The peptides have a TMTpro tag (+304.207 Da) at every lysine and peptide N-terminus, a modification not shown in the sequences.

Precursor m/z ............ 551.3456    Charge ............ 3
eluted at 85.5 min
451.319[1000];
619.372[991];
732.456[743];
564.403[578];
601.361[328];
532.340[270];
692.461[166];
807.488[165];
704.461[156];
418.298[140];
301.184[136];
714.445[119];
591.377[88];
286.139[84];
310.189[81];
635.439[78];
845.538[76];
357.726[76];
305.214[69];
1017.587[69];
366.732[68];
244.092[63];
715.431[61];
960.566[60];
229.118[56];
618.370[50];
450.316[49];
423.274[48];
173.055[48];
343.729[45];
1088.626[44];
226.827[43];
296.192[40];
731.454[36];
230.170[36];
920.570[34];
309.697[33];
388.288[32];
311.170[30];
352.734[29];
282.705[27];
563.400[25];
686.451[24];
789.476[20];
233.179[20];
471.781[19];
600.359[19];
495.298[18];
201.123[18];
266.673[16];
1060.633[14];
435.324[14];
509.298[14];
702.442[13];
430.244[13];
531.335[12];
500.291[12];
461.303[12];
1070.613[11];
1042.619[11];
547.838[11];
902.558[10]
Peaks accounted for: 451.319 y1+ | 564.403 y2+ | 282.705 y2++ | 635.439 y3+ | 692.461 y4+ | 807.488 y5+ | 920.570 y6+ | 418.298 b1+ | 532.340 b2+ | 619.372 b3+ | 732.456 b4+ | 845.538 b5+ | 960.566 b6+ | 1017.587 b7+ | 1088.626 b8+ | 789.476 y5-H2O+ | 902.558 y6-H2O+ | 601.361 b3-H2O+ | 714.445 b4-H2O+ | 715.431 b4-NH3+ | 1070.613 b8-H2O+ | 591.377 a3+ | 704.461 a4+ | 1060.633 a8+ | 173.055 internal DG | 201.123 internal SL | 229.118 internal LD | 244.092 internal DGA | 286.139 internal LDG | 305.214 tag ion
Likeliest peptide: LNSLLDGALK (very strong, 99%)
Modifications: only the fixed ones; Formula: C62[13C]14H132N14[15N]4O21; Monoisotopic mass: 1651.0166 Da; Intensity explained: 84%; Cleavages seen: 9 of 9

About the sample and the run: Peptides were generated by digestion with trypsin. What were the spectra measured on? Orbitrap Fusion Lumos.